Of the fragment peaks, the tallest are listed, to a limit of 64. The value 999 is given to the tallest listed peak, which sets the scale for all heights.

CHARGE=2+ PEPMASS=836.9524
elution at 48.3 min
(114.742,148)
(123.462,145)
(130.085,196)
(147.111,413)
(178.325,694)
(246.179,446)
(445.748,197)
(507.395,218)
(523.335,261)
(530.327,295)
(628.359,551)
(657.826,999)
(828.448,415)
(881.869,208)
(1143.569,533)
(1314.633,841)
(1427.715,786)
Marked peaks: 147.111: y1, 246.179: y2, 530.327: y5, 523.335: b5, 1143.569: b10, 1314.633: b12, 657.826: b12++, 1427.715: b13, 130.085: y1-NH3
Top candidate: RGPLVVYNEDNGIVK (90%)
Theoretical neutral mass: 1671.8944 Da | Intensity explained: 65% | Cleavages seen: 5 of 14 | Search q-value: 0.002 | Residues whose order the peaks leave open: R1-V5, V6-D10, N11-G12

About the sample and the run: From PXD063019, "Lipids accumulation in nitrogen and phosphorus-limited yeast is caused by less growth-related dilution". Species in the dataset: Yarrowia lipolytica and Rhodotorula toruloides. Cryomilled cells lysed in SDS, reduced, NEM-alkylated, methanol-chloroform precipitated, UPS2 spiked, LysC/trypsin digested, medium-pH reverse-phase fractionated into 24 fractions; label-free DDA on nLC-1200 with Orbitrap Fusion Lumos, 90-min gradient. Conditions of this sample: strain: IFO0880; material: cells; method: label-free data-dependent acquisition, Orbitrap Fusion Lumos. Proteins were cut into peptides with trypsin. Fragmentation mode: HCD.